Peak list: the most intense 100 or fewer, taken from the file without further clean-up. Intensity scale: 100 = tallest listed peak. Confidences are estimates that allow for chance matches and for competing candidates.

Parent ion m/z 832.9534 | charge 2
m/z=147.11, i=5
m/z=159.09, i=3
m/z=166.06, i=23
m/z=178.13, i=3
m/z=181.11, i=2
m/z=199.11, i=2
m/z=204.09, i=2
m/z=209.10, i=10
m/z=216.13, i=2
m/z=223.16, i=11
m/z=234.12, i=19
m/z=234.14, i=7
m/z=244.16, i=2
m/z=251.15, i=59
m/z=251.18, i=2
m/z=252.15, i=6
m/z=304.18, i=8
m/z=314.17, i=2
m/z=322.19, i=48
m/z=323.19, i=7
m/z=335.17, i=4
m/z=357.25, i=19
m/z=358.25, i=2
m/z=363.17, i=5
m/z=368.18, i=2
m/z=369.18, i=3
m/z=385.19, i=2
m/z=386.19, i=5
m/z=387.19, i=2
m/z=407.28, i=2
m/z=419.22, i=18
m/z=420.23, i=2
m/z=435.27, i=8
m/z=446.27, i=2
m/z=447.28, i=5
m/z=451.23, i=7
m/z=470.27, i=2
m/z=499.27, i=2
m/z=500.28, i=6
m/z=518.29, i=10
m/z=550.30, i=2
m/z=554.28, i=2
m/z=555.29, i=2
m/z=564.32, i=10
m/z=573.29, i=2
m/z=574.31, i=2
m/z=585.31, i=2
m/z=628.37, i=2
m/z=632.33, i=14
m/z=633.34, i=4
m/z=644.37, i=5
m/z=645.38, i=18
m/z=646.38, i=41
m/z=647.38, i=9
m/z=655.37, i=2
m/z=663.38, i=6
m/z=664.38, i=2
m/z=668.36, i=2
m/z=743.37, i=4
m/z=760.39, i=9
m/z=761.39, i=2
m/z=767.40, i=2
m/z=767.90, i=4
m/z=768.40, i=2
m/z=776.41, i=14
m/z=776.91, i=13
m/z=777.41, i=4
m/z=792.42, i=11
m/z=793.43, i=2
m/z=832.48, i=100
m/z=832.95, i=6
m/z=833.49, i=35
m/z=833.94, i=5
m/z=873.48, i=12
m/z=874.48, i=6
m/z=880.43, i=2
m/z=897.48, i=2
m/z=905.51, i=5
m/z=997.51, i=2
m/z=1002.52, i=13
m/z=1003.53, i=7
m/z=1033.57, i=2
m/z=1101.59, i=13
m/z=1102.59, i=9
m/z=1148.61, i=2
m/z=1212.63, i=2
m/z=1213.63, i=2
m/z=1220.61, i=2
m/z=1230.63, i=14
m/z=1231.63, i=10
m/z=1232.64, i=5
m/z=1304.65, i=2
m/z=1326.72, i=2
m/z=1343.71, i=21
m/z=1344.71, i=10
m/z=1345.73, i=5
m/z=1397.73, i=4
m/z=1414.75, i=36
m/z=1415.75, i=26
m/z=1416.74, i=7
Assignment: IHALEVELQNVGQSK (prob. 0.99)
Modifications: none
Elemental formula: C72H121N21O24
Theoretical neutral mass: 1663.8893 Da
Precursor mass error: +1.7 ppm
Intensity explained: 60%
Backbone bonds with an ion: 13 of 14
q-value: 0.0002
From protein: Golgin A3 (Golga3, D3ZLD5)
Species: Rattus norvegicus
Measured neutral mass: 1663.892 Da
Order taken from the database: G12-Q13
Labelled peaks:
147.11: y1+
181.11: internal HA-CO
209.10: internal HA
216.13: y2-H2O+
223.16: a2+
234.14: y2+
251.15: b2+
252.15: b2+ iso1
304.18: b3-H2O+
314.17: internal ALE
322.19: b3+
323.19: b3+ iso1
407.28: a4+
419.22: y4+
420.23: y4+ iso1
435.27: b4+
451.23: internal HALE
500.28: y5-H2O+
518.29: y5+
564.32: b5+
574.31: b10++
632.33: y6+
633.34: y6+ iso1
663.38: b6+
664.38: b6+ iso1
743.37: y7-NH3+
760.39: y7+
761.39: y7+ iso1
767.40: y14-H2O++
767.90: y14-NH3++
768.40: y14-NH3++ iso1
776.41: y14++
776.91: y14++ iso1
777.41: y14++ iso2
792.42: b7+
793.43: b7+ iso1
832.95: prec++
873.48: y8+
874.48: y8+ iso1
905.51: b8+
1002.52: y9+
1003.53: y9+ iso1
1033.57: b9+
1101.59: y10+
1102.59: y10+ iso1
1230.63: y11+
1231.63: y11+ iso1
1232.64: y11+ iso2
1343.71: y12+
1344.71: y12+ iso1
1345.73: y12+ iso2
1397.73: y13-NH3+
1414.75: y13+
1415.75: y13+ iso1
1416.74: y13+ iso2

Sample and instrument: The sample was obtained from Rattus norvegicus. Protease for the digest: trypsin. Instrument: Q Exactive; fragmentation: HCD.